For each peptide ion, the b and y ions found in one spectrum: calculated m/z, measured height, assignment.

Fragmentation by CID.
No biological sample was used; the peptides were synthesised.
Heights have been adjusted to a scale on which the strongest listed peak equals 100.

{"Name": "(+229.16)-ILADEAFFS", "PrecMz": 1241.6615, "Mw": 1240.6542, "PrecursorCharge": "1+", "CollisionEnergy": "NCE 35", "mz": [456.338, 527.375, 642.402, 771.445, 842.482, 899.415, 989.551, 1136.619], "intensity": [7, 7, 41, 37, 60, 2, 100, 81], "assignment": ["b2", "b3", "b4", "b5", "b6", "y8", "b7", "b8"]}

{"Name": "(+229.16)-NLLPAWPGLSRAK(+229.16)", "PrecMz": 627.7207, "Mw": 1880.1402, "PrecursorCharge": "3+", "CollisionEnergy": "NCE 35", "mz": [344.213, 376.276, 430.779, 447.313, 457.297, 479.306, 570.381, 572.345, 607.864, 656.390, 667.434, 690.446, 712.932, 717.925, 738.471, 753.443, 769.474, 803.530, 860.552, 924.550, 957.604, 1143.684, 1214.721, 1311.773], "intensity": [17, 8, 3, 11, 30, 24, 48, 13, 5, 100, 2, 2, 30, 11, 23, 4, 16, 2, 3, 12, 24, 2, 1, 10], "assignment": ["b1", "y1", "y6++", "y2", "b2", "y7++", "b3", "y8++", "y9++", "y10++", "b4", "y4", "y11++", "b11++", "b5", "b12++", "y12++", "y5", "y6", "b6", "y7", "y8", "y9", "y10"]}

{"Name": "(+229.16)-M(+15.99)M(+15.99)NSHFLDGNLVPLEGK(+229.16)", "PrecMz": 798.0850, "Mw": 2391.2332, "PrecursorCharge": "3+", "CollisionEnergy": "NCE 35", "mz": [376.276, 386.742, 431.691, 433.297, 505.225, 561.767, 562.340, 619.281, 647.792, 675.424, 704.813, 725.316, 761.355, 765.940, 772.477, 810.889, 859.416, 862.375, 871.545, 915.958, 980.479, 984.629, 1009.443, 1098.672, 1122.527, 1155.693, 1237.554, 1270.720, 1620.771], "intensity": [3, 4, 2, 4, 4, 3, 6, 13, 5, 2, 36, 2, 77, 16, 100, 38, 1, 3, 13, 1, 4, 2, 3, 1, 2, 2, 1, 1, 1], "assignment": ["y1", "y5++", "b5++", "y2", "b6++", "b7++", "y3", "b8++", "b9++", "y4", "b10++", "b4", "b11++", "y12++", "y5", "b12++", "b13++", "b5", "y6", "b14++", "b15++", "y7", "b6", "y8", "b7", "y9", "b8", "y10", "b12"]}

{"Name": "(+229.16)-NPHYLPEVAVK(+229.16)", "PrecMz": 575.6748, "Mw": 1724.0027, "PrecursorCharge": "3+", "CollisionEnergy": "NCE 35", "mz": [273.694, 289.666, 344.213, 371.198, 376.276, 427.740, 436.276, 441.266, 475.344, 476.266, 492.818, 540.787, 546.381, 578.325, 590.322, 625.840, 645.450, 675.374, 691.406, 741.388, 774.492, 854.472, 871.545, 984.629], "intensity": [2, 21, 6, 77, 42, 64, 100, 2, 51, 15, 9, 46, 58, 3, 45, 88, 31, 29, 2, 17, 8, 100, 59, 3], "assignment": ["y3++", "b3++", "b1", "b4++", "y1", "b5++", "y6++", "b2", "y2", "b6++", "y7++", "b7++", "y3", "b3", "b8++", "b9++", "y4", "b10++", "y10++", "b4", "y5", "b5", "y6", "y7"]}

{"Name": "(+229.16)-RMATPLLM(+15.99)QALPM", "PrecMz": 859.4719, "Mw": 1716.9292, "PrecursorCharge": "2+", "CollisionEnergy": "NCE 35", "mz": [506.812, 580.330, 588.349, 644.359, 679.878, 689.397, 706.326, 736.420, 784.946, 819.410, 899.533, 1012.617, 1029.547, 1358.749, 1471.833], "intensity": [8, 4, 8, 15, 65, 27, 15, 100, 8, 15, 15, 31, 12, 4, 15], "assignment": ["b7++", "b8++", "b3", "b9++", "b10++", "b4", "y6", "b11++", "b12++", "y7", "b6", "b7", "y9", "b10", "b11"]}

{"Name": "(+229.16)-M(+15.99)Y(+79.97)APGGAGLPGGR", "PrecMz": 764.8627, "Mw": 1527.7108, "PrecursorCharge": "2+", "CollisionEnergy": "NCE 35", "mz": [232.140, 289.162, 377.206, 386.215, 499.299, 556.320, 620.235, 627.357, 684.379, 691.272, 741.400, 788.325, 838.453, 845.347, 902.368, 909.490, 973.405, 1030.427, 1143.511, 1152.520, 1297.585, 1354.606], "intensity": [2, 2, 5, 92, 11, 27, 6, 26, 100, 29, 6, 1, 58, 12, 9, 20, 15, 10, 80, 11, 3, 4], "assignment": ["y2", "y3", "b1", "y4", "y5", "y6", "b2", "y7", "y8", "b3", "y9", "b4", "y10", "b5", "b6", "y11", "b7", "b8", "b9", "y12", "b11", "b12"]}

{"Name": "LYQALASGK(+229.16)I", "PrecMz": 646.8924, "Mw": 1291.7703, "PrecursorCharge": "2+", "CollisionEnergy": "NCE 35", "mz": [405.213, 476.250, 489.360, 508.819, 546.381, 581.345, 589.334, 590.350, 660.372, 704.450, 747.404, 804.425, 817.534, 888.572], "intensity": [2, 4, 8, 7, 28, 100, 16, 10, 15, 23, 17, 4, 4, 4], "assignment": ["b3", "b4", "y2", "y8++", "y3", "b9++", "b5", "y9++", "b6", "y5", "b7", "b8", "y6", "y7"]}

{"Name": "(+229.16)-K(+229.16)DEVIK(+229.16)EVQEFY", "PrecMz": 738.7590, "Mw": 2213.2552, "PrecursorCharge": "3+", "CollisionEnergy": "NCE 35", "mz": [329.150, 351.731, 416.252, 458.192, 465.787, 522.329, 586.251, 587.428, 700.958, 702.455, 765.479, 814.362, 815.013, 879.042, 930.566, 943.564, 1017.098, 1171.620, 1284.704, 1383.772, 1512.815], "intensity": [8, 54, 27, 4, 15, 12, 100, 23, 42, 15, 62, 8, 77, 69, 8, 88, 12, 8, 4, 4, 8], "assignment": ["y2", "b2++", "b3++", "y3", "b4++", "b5++", "y4", "b1", "b6++", "b2", "b7++", "y6", "b8++", "b9++", "b4", "b10++", "b11++", "y7", "y8", "y9", "y10"]}

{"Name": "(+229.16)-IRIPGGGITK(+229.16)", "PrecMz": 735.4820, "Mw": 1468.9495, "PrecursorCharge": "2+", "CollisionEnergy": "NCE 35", "mz": [343.254, 376.276, 429.766, 477.323, 497.324, 499.355, 547.848, 564.359, 590.407, 612.439, 647.429, 704.450, 709.492, 761.472, 766.514, 823.535, 858.525, 880.557, 971.609, 993.641, 1094.688, 1127.710], "intensity": [9, 26, 1, 22, 2, 39, 2, 13, 3, 21, 9, 24, 4, 8, 2, 4, 100, 4, 39, 11, 14, 8], "assignment": ["b1", "y1", "y7++", "y2", "b8++", "b2", "b9++", "y9++", "y3", "b3", "y4", "y5", "b4", "y6", "b5", "b6", "y7", "b7", "y8", "b8", "b9", "y9"]}

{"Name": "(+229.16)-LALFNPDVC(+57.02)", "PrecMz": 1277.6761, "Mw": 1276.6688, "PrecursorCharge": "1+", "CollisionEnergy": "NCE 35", "mz": [414.291, 490.197, 527.375, 604.240, 674.444, 788.487, 864.392, 885.540, 935.429, 1000.567, 1099.635], "intensity": [14, 4, 25, 2, 38, 99, 2, 10, 2, 93, 100], "assignment": ["b2", "y4", "b3", "y5", "b4", "b5", "y7", "b6", "y8", "b7", "b8"]}

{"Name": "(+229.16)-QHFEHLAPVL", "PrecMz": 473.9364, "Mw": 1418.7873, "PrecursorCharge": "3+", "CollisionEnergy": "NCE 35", "mz": [328.223, 454.732, 511.274, 512.344, 546.793, 595.319, 644.854], "intensity": [15, 5, 4, 3, 58, 4, 100], "assignment": ["y3", "b5++", "b6++", "y5", "b7++", "b8++", "b9++"]}

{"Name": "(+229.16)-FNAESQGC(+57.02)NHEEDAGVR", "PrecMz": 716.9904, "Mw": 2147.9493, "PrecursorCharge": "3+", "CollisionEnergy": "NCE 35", "mz": [331.209, 377.239, 402.246, 456.712, 491.282, 513.734, 517.273, 562.319, 593.749, 622.260, 646.315, 686.289, 687.807, 691.361, 729.805, 752.328, 775.358, 778.393, 794.326, 816.849, 829.845, 874.363, 886.866, 906.452, 909.881, 912.417, 938.392, 963.473, 987.926, 1026.460, 1123.504, 1186.491, 1237.547, 1243.512, 1371.571, 1458.603], "intensity": [4, 3, 99, 15, 4, 7, 10, 10, 7, 18, 21, 10, 25, 33, 14, 15, 34, 10, 1, 9, 4, 100, 6, 10, 8, 10, 21, 5, 12, 7, 6, 2, 13, 4, 2, 1], "assignment": ["y3", "b1", "y4", "y8++", "b2", "y9++", "y5", "b3", "y10++", "y11++", "y6", "y12++", "b10++", "b4", "y13++", "b11++", "y7", "b5", "y14++", "b12++", "y15++", "b13++", "y16++", "b6", "b14++", "y8", "b15++", "b7", "b16++", "y9", "b8", "y10", "b9", "y11", "y12", "y13"]}